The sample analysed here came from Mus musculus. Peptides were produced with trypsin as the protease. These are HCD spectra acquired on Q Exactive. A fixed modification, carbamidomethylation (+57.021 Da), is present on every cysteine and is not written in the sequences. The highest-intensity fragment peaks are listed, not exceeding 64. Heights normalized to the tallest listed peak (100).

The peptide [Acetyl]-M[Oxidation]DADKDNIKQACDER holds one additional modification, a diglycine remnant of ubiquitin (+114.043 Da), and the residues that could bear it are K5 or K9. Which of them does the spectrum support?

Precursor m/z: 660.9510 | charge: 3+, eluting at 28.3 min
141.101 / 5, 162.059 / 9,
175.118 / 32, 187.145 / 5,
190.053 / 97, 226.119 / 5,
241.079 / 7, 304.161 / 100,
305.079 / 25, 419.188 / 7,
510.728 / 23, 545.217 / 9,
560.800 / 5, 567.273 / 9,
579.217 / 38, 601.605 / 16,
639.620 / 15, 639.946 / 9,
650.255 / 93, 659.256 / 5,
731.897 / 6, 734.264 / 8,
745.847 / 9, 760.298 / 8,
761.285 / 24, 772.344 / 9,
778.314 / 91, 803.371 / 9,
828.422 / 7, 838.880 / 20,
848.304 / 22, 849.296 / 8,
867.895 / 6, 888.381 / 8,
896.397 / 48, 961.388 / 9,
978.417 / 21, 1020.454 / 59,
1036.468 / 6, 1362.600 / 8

Looking at y(7)^2 at 510.728, b(8) at 961.388 and y(7) at 1020.454, the match is with K9, not with K5. It sits on K9: [Acetyl]-M[Oxidation]DADKDNIK[GG]QACDER.

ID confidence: very high
What each peak is: 162.059 a(1); 175.118 y(1); 190.053 b(1); 241.079 b(2)-CH4SO; 304.161 y(2); 305.079 b(2); 419.188 y(3); 510.728 y(7)^2; 567.273 y(8)^2; 579.217 y(4); 639.620 precursor-CH4SO^3; 650.255 y(5); 734.264 b(6); 745.847 y(11)^2; 760.298 y(6)-H2O; 761.285 y(6)-NH3; 778.314 y(6); 803.371 y(12)^2; 838.880 y(13)^2; 848.304 b(7); 896.397 y(14)^2; 961.388 b(8); 1020.454 y(7); 1362.600 y(10)